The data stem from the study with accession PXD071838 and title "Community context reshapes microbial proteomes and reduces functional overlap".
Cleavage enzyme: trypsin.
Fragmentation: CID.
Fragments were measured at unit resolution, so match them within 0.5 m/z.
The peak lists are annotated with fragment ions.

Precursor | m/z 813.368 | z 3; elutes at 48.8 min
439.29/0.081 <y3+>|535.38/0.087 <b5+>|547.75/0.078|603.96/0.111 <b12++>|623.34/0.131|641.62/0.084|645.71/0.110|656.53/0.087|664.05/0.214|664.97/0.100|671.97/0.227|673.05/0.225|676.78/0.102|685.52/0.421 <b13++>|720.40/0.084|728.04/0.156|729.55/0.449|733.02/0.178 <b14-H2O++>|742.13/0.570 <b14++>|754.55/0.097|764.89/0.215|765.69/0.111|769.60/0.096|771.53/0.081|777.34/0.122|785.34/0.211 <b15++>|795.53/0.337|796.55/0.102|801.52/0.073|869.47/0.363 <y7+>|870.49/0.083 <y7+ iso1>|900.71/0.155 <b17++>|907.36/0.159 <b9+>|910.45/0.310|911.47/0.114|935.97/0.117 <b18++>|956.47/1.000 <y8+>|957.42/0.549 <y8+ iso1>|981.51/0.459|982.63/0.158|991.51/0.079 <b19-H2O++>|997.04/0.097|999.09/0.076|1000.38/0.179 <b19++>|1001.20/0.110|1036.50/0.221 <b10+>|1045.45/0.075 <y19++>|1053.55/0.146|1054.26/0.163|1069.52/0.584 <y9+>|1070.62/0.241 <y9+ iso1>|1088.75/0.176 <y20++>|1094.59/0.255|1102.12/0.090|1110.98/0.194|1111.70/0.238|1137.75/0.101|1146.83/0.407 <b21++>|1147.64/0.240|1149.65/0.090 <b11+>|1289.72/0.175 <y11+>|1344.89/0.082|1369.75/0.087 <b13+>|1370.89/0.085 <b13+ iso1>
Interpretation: YVSKGEGDAELGYISDDAEYEK 99%
Mods: none | Backbone bonds with an ion: 14 of 21 | Precursor neutral mass: 2437.082 Da